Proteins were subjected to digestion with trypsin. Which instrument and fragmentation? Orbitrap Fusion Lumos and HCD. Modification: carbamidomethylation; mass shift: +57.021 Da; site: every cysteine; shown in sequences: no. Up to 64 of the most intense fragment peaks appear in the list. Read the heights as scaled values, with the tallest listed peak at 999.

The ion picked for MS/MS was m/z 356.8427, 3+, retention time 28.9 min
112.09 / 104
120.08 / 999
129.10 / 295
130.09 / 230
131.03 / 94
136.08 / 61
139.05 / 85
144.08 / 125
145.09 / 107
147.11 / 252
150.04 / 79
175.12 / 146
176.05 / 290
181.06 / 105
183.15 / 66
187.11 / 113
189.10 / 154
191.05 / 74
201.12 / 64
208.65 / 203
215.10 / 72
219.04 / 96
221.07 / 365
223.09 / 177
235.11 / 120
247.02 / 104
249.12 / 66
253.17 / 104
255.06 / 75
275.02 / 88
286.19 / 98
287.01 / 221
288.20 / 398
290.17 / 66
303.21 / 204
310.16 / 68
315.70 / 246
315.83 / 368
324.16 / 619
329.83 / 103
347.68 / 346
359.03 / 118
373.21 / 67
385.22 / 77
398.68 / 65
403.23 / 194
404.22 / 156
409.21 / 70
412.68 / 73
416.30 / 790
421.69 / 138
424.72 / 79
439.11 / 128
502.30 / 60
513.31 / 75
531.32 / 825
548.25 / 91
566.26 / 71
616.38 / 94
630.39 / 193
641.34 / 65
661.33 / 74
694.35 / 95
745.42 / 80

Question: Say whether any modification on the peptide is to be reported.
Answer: Yes. Reportable: oxidation on M2.

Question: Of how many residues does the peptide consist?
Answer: Length: 8 residues.

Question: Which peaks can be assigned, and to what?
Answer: {"y1 +K": 147.11, "y4^2+ +RFE": 290.17, "y5 +D": 694.35, "y5^2+": 347.68, "y6^2+ +L": 404.22, "y1-H2O": 129.10, "y1-NH3": 130.09, "R-NH3 immonium": 112.09, "F immonium": 120.08}

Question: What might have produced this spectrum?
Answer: NM[+15.9949]LDRFEK
Probability: 98%
Alternative assignments: n/a

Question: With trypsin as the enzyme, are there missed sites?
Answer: The peptide has 1, after R5.

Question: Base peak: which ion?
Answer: The m/z 120.08 peak is F immonium, meaning the immonium ion of phenylalanine.

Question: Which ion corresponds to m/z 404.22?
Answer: m/z 404.22: y6^2+, the last 6 residues (LDRFEK), charge 2+.